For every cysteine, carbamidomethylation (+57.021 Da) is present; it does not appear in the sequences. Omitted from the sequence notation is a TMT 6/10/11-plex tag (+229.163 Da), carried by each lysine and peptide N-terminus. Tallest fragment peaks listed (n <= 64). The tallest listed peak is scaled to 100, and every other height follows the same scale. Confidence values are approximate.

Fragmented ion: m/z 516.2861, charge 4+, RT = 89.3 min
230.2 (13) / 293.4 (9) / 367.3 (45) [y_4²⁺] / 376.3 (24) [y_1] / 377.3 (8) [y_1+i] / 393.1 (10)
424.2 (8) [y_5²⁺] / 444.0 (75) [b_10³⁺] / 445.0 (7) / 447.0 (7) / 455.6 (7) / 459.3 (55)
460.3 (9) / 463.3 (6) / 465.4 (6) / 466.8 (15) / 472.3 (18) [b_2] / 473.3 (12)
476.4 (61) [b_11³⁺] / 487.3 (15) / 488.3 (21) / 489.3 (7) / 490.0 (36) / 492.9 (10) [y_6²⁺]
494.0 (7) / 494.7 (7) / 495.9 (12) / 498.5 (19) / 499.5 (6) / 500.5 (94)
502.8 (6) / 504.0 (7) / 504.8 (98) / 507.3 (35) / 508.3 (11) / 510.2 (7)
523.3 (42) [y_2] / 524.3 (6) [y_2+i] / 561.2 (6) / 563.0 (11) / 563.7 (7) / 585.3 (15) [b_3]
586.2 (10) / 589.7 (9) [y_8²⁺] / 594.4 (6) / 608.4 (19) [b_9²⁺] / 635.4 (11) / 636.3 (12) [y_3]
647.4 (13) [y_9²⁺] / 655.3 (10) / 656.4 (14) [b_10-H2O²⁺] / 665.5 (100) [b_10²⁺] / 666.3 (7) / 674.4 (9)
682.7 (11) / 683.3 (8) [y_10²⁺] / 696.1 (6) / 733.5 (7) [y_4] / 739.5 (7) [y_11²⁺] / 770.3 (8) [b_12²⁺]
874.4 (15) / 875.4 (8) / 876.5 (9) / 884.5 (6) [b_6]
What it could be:
- NQLLADHGHNPLM(+15.99)K (confidence 99%)
Mods: oxidation on M13 | Formula: C84[13C]8H150N24[15N]2O25S | Mass error: -2.0 ppm | Explained intensity: 43% | Bonds covered: 11 of 13

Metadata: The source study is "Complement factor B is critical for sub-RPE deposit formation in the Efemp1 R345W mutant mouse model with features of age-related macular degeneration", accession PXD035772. Species: Mus musculus. Proteolysis was carried out with trypsin. Spectra were recorded on Orbitrap Fusion Lumos using CID fragmentation. Fragment tolerance: 0.5 m/z.